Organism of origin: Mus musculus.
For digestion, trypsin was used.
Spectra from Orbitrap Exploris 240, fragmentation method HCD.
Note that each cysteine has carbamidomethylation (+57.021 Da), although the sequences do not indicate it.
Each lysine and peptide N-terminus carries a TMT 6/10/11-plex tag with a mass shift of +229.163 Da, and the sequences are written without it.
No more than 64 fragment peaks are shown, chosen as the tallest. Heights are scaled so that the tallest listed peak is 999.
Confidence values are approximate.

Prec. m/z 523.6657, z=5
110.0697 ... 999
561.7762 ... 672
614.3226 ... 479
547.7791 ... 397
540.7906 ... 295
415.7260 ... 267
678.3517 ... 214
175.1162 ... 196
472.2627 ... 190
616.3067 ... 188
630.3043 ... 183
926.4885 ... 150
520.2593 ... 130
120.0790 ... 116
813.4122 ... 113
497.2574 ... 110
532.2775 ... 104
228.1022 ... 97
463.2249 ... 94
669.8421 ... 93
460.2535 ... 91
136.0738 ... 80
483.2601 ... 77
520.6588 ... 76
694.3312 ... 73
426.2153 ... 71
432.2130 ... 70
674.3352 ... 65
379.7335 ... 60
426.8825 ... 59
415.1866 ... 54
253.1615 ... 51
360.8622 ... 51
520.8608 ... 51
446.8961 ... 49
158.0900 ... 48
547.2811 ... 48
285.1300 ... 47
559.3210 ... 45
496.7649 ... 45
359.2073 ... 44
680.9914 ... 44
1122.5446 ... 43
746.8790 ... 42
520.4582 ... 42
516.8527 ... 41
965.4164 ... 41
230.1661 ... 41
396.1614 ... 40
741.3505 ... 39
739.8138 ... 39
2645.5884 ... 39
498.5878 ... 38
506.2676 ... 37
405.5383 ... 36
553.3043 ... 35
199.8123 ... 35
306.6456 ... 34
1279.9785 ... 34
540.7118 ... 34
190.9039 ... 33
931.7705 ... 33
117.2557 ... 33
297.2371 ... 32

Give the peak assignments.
{"175.12": "y1", "432.21": "y3", "674.34": "y5", "472.26": "y7 2+", "540.79": "y8 2+", "360.86": "y8 3+", "614.32": "y9 2+", "678.35": "y10 2+", "746.88": "y11 2+", "359.21": "b1", "460.25": "b2", "559.32": "b3", "415.73": "b5 2+", "497.26": "b6 2+", "1122.54": "b7", "561.78": "b7 2+", "630.30": "b8 2+", "694.33": "b9 2+", "463.22": "b9 3+", "158.09": "y1-NH3", "415.19": "y3-NH3", "813.41": "y6-NH3", "926.49": "y7-NH3", "532.28": "y8-NH3 2+", "669.84": "y10-NH3 2+", "520.26": "p-NH3 5+", "285.13": "internal FH", "110.07": "immonium H", "120.08": "immonium F", "136.07": "immonium Y", "230.17": "intact tag", "520.46": "p-NH3 5+ 13C", "520.66": "p-NH3 5+ 13C2", "520.86": "p-NH3 5+ 13C3"}

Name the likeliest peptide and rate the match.
ETVRDYEHQFHLRLEQER
Certainty: 99%

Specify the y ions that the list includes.
y1, y3, y5, y7, y8, y9, y10 and y11.

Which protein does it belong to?
Rab GTPase-binding effector protein 1 (Rabep1, O35551), residues 123 to 140.